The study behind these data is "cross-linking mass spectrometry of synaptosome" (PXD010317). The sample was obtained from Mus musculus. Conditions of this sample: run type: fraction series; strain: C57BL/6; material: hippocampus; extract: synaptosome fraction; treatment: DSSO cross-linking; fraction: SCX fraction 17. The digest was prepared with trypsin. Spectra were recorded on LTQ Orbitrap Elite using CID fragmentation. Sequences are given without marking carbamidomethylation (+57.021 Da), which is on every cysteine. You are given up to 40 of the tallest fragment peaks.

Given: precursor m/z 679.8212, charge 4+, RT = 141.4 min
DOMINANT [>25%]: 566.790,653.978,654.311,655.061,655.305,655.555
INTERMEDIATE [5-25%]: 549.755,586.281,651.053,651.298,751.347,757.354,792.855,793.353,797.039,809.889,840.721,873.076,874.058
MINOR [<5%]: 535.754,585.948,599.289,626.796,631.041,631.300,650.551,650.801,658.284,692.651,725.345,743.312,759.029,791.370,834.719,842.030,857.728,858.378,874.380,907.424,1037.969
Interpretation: VPMNTVDFGHVT(+27.99)EEWRDLQSAEK
Certainty: medium
Runners-up: VPMNTVDFGHVTEEWRDLQS(+27.99)AEK - very low
The fragments leave the site open.
Protein: Synaptotagmin-1 (Syt1, P46096); Position in protein: 245-267
What each peak is under the best match:
b10++: 549.755
y9++: 566.790
y14+++: 585.948
y14+++ isotope: 586.281
b11++: 599.289
y16+++: 653.978
y16+++ isotope: 654.311
int. PMNTVD: 658.284
y18+++: 725.345
y12-H2O++: 751.347
b7: 757.354
y19+++: 759.029
b14++: 792.855
b14++ isotope: 793.353
y20+++: 797.039
y13++: 809.889
y21+++: 840.721
y22+++: 873.076
y17++: 1037.969